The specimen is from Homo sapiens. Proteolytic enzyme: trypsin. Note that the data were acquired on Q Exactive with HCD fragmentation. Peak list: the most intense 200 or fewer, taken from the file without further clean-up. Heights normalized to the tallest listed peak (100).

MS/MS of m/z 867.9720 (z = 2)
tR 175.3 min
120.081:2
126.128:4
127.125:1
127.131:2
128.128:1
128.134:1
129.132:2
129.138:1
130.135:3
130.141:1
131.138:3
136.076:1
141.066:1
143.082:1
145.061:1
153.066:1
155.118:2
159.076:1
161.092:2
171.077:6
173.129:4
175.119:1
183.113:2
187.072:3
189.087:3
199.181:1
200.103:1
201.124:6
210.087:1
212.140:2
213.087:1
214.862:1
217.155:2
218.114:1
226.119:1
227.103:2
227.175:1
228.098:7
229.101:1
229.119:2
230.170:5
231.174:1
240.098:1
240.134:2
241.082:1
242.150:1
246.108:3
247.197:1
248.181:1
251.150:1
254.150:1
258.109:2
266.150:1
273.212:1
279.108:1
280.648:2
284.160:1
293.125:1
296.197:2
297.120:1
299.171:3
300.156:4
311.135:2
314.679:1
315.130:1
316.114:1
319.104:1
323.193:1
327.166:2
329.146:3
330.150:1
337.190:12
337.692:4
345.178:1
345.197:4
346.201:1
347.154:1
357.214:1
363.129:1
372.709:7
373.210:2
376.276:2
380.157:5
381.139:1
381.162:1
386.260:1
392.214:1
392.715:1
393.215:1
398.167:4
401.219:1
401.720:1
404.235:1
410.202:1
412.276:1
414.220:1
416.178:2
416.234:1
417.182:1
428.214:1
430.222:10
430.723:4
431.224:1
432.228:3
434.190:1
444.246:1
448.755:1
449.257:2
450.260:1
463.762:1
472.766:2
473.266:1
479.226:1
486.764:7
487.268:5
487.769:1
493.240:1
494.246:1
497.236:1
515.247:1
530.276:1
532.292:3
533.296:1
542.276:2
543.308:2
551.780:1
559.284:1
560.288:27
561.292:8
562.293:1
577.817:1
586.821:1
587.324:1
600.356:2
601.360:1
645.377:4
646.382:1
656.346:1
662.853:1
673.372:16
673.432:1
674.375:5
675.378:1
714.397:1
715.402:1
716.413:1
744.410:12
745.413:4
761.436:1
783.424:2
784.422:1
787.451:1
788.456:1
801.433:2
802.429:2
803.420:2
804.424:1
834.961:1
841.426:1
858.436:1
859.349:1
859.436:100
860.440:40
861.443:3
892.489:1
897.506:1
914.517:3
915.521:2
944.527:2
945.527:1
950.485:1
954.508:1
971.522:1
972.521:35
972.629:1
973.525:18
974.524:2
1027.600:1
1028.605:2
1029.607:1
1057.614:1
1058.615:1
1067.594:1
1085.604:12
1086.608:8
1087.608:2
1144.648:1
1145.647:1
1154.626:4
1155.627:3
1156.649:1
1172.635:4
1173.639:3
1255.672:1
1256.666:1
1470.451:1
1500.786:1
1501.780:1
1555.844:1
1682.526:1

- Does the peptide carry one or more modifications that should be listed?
  Yes, this peptide has a TMT 6/10/11-plex tag on the N-terminus.

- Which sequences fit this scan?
  [TMT6plex]-DSQIADILSTSGTVV (confidence 99%)

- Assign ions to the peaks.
  tag reporter = 126.128 | tag reporter = 127.125 | tag reporter = 127.131 | tag reporter = 128.128 | tag reporter = 128.134 | tag reporter = 129.132 | tag reporter = 129.138 | tag reporter = 130.135 | tag reporter = 130.141 | tag reporter = 131.138 | internal GT-H2O = 141.066 | internal SG = 145.061 | internal GT = 159.076 | internal ST-CO = 161.092 | internal ST-H2O = 171.077 | internal LS-CO = 173.129 | internal LS-H2O = 183.113 | internal AD = 187.072 | internal ST = 189.087 | internal IL-CO = 199.181 | internal LS = 201.124 | y2 = 217.155 | internal IL = 227.175 | internal TSG-H2O = 228.098 | internal TSG-H2O isotope = 229.101 | internal DI = 229.119 | whole tag = 230.170 | whole tag isotope = 231.174 | internal QI = 242.150 | internal TSG = 246.108 | internal IAD = 300.156 | internal SGTV = 345.178 | b1 = 345.197 | b1 isotope = 346.201 | internal TSGT = 347.154 | y4-H2O = 357.214 | a2 = 404.235 | b2-H2O = 414.220 | internal QIAD = 428.214 | b2 = 432.228 | y5-H2O = 444.246 | a3 = 532.292 | a3 isotope = 533.296 | b3-H2O = 542.276 | b3 = 560.288 | b3 isotope = 561.292 | b3 2nd isotope = 562.293 | a4 = 645.377 | a4 isotope = 646.382 | b4-NH3 = 656.346 | b4 = 673.372 | b4 isotope = 674.375 | b4 2nd isotope = 675.378 | a5 = 716.413 | b5 = 744.410 | b5 isotope = 745.413 | b6-H2O = 841.426 | b6 = 859.436 | b6 isotope = 860.440 | b6 2nd isotope = 861.443 | a7 = 944.527 | a7 isotope = 945.527 | b7-H2O = 954.508 | b7 = 972.521 | b7 isotope = 973.525 | b7 2nd isotope = 974.524 | a8 = 1057.614 | a8 isotope = 1058.615 | b8-H2O = 1067.594 | b8 = 1085.604 | b8 isotope = 1086.608 | b8 2nd isotope = 1087.608 | a9 = 1144.648 | a9 isotope = 1145.647 | b9-H2O = 1154.626 | b9-H2O isotope = 1155.627 | b9 = 1172.635 | b9 isotope = 1173.639 | b10-H2O = 1255.672 | b10-H2O isotope = 1256.666 | b13-H2O = 1500.786 | b13-H2O isotope = 1501.780

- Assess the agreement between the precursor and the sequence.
  The mass error is +2.6 ppm, as the calculated m/z is 867.9698.

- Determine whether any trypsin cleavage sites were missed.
  Missed cleavages: none.